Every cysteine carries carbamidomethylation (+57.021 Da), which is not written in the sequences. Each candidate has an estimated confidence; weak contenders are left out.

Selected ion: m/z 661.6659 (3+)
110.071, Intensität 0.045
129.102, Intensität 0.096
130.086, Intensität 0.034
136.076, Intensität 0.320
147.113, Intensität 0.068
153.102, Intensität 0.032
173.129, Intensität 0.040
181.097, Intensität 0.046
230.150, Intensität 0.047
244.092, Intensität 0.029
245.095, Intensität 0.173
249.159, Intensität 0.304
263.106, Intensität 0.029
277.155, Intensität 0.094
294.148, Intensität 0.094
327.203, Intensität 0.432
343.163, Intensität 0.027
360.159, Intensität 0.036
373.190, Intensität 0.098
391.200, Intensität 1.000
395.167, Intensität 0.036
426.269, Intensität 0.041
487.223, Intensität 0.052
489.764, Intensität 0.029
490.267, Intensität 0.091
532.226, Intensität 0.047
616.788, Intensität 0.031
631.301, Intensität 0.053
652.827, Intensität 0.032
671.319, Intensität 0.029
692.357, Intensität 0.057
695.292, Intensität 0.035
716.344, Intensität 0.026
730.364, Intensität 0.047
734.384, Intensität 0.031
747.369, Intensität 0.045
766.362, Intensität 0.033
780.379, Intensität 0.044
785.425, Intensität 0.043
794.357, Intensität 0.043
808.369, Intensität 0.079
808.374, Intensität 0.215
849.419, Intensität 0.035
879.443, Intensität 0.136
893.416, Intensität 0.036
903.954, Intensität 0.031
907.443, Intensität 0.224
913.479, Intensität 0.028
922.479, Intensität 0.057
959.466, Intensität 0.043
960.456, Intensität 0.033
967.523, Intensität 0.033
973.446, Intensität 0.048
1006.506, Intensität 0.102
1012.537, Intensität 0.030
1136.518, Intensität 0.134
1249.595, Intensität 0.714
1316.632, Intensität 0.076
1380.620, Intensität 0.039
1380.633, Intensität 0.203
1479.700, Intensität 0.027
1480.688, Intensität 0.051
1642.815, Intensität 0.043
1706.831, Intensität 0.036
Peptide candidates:
1. LYEQHHVVQDMLVPM(ox)K | confident, 99%
PTMs: oxidation on M15
Backbone bonds with an ion: 12 of 15
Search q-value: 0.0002
Fragment annotation:
110.071, Intensität 0.045 [imm(H)]
129.102, Intensität 0.096 [y1-H2O]
130.086, Intensität 0.034 [y1-NH3]
136.076, Intensität 0.320 [imm(Y)]
147.113, Intensität 0.068 [y1]
153.102, Intensität 0.032 [?]
173.129, Intensität 0.040 [?]
181.097, Intensität 0.046 [?]
230.150, Intensität 0.047 [y2-CH4SO]
244.092, Intensität 0.029 [int(QD)]
245.095, Intensität 0.173 [int(PM(ox))]
249.159, Intensität 0.304 [a2]
263.106, Intensität 0.029 [?]
277.155, Intensität 0.094 [b2]
294.148, Intensität 0.094 [y2]
327.203, Intensität 0.432 [y3-CH4SO]
343.163, Intensität 0.027 [int(VQD)]
360.159, Intensität 0.036 [int(DML)]
373.190, Intensität 0.098 [y3-H2O]
391.200, Intensität 1.000 [y3]
395.167, Intensität 0.036 [int(EQH)]
426.269, Intensität 0.041 [y4-CH4SO]
487.223, Intensität 0.052 [?]
489.764, Intensität 0.029 [?]
490.267, Intensität 0.091 [y4]
532.226, Intensität 0.047 [int(EQHH)]
616.788, Intensität 0.031 [b10-NH3++]
631.301, Intensität 0.053 [?]
652.827, Intensität 0.032 [?]
671.319, Intensität 0.029 [b5]
692.357, Intensität 0.057 [?]
695.292, Intensität 0.035 [?]
716.344, Intensität 0.026 [?]
730.364, Intensität 0.047 [?]
734.384, Intensität 0.031 [y6]
747.369, Intensität 0.045 [b12++]
766.362, Intensität 0.033 [?]
780.379, Intensität 0.044 [a6]
785.425, Intensität 0.043 [y7-CH4SO]
794.357, Intensität 0.043 [?]
808.369, Intensität 0.079 [?]
808.374, Intensität 0.215 [b6]
849.419, Intensität 0.035 [y7]
879.443, Intensität 0.136 [a7]
893.416, Intensität 0.036 [?]
903.954, Intensität 0.031 [?]
907.443, Intensität 0.224 [b7]
913.479, Intensität 0.028 [y8-CH4SO]
922.479, Intensität 0.057 [?]
959.466, Intensität 0.043 [y8-H2O]
960.456, Intensität 0.033 [y8-NH3]
967.523, Intensität 0.033 [?]
973.446, Intensität 0.048 [?]
1006.506, Intensität 0.102 [b8]
1012.537, Intensität 0.030 [?]
1136.518, Intensität 0.134 [?]
1249.595, Intensität 0.714 [b10]
1316.632, Intensität 0.076 [?]
1380.620, Intensität 0.039 [?]
1380.633, Intensität 0.203 [b11]
1479.700, Intensität 0.027 [?]
1480.688, Intensität 0.051 [?]
1642.815, Intensität 0.043 [?]
1706.831, Intensität 0.036 [y14]

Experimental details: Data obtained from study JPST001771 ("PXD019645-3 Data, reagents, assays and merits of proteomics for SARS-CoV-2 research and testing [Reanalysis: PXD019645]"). Sample details: material: cells. The protease here was trypsin. Data acquired on Orbitrap Fusion Lumos.